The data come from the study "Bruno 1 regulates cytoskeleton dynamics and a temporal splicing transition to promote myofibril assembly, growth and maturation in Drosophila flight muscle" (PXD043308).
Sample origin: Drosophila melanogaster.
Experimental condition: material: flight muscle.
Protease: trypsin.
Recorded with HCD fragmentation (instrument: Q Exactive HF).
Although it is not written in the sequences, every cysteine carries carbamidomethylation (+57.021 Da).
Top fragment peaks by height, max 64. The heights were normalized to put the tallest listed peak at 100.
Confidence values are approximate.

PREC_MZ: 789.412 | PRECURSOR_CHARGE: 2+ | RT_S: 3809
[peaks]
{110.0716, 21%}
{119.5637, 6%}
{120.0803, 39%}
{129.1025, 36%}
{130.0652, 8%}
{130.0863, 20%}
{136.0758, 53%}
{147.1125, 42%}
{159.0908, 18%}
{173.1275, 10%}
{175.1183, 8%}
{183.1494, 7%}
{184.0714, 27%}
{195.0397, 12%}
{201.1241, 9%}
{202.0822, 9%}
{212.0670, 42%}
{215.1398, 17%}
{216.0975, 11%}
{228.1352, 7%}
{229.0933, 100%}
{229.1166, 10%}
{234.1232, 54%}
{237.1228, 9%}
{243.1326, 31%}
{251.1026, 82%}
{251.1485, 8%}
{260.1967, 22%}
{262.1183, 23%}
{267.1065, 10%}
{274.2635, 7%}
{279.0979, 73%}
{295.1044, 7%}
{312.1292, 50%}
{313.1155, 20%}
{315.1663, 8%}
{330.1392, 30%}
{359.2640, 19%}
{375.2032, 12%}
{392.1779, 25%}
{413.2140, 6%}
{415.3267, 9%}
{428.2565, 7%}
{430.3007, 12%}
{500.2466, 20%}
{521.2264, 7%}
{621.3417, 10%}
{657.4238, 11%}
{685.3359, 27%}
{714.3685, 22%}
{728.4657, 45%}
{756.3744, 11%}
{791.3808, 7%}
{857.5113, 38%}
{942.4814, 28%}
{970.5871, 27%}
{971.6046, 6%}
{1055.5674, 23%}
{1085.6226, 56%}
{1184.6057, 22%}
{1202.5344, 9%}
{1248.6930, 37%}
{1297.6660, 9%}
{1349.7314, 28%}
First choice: NNTYDLEANLAVLK
Confidence in the match: near certain, 99%
Alternatives: n/a
PTMs: none; Calculated mass: 1576.8097 Da; Backbone bonds with an ion: 11 of 13; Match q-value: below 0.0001; Protein: Eukaryotic translation initiation factor 3 subunit K (eIF3k, Q9W2D9); Location: 43-56; Protein's organism: Drosophila melanogaster
Annotated peaks:
  147.1125 y1
  260.1967 y2
  359.2640 y3
  430.3007 y4
  657.4238 y6
  728.4657 y7
  857.5113 y8
  970.5871 y9
  1085.6226 y10
  1248.6930 y11
  1349.7314 y12
  229.0933 b2
  330.1392 b3
  129.1025 y1-H2O
  130.0863 y1-NH3
  212.0670 b2-NH3
  312.1292 b3-H2O
  313.1155 b3-NH3
  1202.5344 b11-NH3
  201.1241 internal DL-CO
  215.1398 internal LE-CO
  216.0975 internal NT
  228.1352 internal NL
  229.1166 internal DL
  243.1326 internal LE
  136.0758 immonium Y
Further peaks fit a co-eluting peptide: DYLELDLTLSHEK [z=2] - b2 279.0979, b3 392.1779, y3 413.2140, y4 500.2466, b4 521.2264, y9 1055.5674